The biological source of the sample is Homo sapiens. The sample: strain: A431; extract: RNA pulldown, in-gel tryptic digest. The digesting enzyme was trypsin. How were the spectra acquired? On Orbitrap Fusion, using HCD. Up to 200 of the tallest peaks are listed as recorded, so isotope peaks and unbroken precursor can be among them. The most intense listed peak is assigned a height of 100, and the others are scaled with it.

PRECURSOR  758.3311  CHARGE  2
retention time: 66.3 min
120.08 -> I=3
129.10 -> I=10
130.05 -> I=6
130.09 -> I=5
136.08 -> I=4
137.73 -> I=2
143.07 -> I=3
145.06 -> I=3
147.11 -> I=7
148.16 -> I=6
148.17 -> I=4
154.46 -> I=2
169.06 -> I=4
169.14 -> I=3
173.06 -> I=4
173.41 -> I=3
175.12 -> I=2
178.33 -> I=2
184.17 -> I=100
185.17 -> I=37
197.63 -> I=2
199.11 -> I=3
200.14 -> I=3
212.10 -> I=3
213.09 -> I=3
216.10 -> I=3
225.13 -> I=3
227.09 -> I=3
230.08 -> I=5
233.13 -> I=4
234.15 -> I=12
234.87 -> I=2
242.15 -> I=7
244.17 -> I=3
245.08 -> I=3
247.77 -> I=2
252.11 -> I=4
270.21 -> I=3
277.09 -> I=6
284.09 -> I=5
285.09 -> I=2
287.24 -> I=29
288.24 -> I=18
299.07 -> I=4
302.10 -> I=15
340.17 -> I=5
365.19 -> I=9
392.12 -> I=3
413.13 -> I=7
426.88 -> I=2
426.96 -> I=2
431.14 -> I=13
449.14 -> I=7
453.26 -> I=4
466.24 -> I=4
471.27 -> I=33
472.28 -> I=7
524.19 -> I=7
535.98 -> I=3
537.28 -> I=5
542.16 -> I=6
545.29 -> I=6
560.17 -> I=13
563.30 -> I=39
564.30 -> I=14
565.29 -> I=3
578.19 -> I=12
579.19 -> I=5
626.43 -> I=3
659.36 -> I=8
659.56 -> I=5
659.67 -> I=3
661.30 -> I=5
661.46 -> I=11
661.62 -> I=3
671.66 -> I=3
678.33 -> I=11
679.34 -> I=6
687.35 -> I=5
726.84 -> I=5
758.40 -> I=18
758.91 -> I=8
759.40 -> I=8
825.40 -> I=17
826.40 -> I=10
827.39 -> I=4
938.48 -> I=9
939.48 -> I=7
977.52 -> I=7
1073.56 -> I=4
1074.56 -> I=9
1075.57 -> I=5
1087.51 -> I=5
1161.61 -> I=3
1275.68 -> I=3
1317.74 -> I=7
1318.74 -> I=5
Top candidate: [+42.0106]-SGDEM[+15.9949]IFDPTMSK (99%)
Chemical formula: C63H98N14O25S2; Monoisotopic mass: 1514.6269 Da; Bond coverage: 11 of 12; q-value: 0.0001; From protein: Eukaryotic translation initiation factor 2 subunit 2 (EIF2S2, P20042); Protein's organism: Homo sapiens; Measured neutral mass: 1514.648 Da
Peak annotations: 120.08 = F immonium; 129.10 = y1-H2O; 130.05 = b1; 130.09 = y1-NH3; 147.11 = y1; 169.06 = b2-H2O; 234.15 = y2; 284.09 = b3-H2O; 302.10 = b3; 365.19 = y3; 392.12 = internal-DEM[+15.9949]; 413.13 = b4-H2O; 431.14 = b4; 449.14 = internal-GDEM[+15.9949]; 466.24 = y4; 545.29 = y5-H2O; 560.17 = b5-H2O; 563.30 = y5; 564.30 = y5 M+1; 578.19 = b5; 579.19 = b5 M+1; 661.30 = y6-NH3; 678.33 = y6; 679.34 = y6 M+1; 825.40 = y7; 826.40 = y7 M+1; 827.39 = y7 M+2; 938.48 = y8; 939.48 = y8 M+1